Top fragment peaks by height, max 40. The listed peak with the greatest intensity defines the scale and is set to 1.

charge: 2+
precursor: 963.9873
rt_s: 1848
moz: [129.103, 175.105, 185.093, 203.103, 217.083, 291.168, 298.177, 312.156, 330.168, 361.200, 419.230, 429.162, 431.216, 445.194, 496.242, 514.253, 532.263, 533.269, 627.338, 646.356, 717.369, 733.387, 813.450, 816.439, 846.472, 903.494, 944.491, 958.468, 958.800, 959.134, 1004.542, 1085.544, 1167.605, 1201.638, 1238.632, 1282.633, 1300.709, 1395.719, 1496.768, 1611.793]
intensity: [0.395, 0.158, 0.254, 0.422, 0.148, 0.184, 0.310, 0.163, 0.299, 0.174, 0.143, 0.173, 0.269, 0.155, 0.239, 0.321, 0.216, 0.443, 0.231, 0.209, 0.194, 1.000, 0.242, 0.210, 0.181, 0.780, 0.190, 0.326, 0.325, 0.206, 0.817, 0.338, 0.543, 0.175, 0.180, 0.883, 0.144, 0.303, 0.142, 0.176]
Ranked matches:
- TTIDTLDYTGISLNQGSK (very high, 99%)
Modified residues: none
Monoisotopic mass: 1925.9582 Da
Intensity explained: 73%
Bond coverage: 14 of 17
Precursor neutral mass: 1925.960 Da
Order not shown by the fragments: G16-K18
Peak assignments: {"291.17": "y3+", "419.23": "y4+", "533.27": "y5+", "646.36": "y6+", "733.39": "y7+", "846.47": "y8+", "903.49": "y9+", "1004.54": "y10+", "1167.61": "y11+", "1282.63": "y12+", "1395.72": "y13+", "1496.77": "y14+", "1611.79": "y15+", "203.10": "b2+", "431.22": "b4+", "532.26": "b5+", "129.10": "y1-H2O+", "185.09": "b2-H2O+", "298.18": "b3-H2O+", "514.25": "b5-H2O+", "627.34": "b6-H2O+", "217.08": "int DT", "312.16": "int TID-H2O", "330.17": "int TID", "445.19": "int DTLD"}

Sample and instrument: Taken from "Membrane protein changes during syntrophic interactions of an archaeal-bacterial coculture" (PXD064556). Species in the dataset: Nitratidesulfovibrio vulgaris str. Hildenborough and Methanococcus maripaludis S2. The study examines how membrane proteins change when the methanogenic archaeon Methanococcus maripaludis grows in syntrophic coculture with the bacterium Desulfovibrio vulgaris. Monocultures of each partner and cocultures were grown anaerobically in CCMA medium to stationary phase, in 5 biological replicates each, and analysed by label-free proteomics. Conditions of this sample: material: whole cells; medium: CCMA medium, anaerobic, 37 °C; time: stationary phase. Peptides were generated by digestion with trypsin. Mass spectrometer Orbitrap Exploris 480, fragmentation HCD.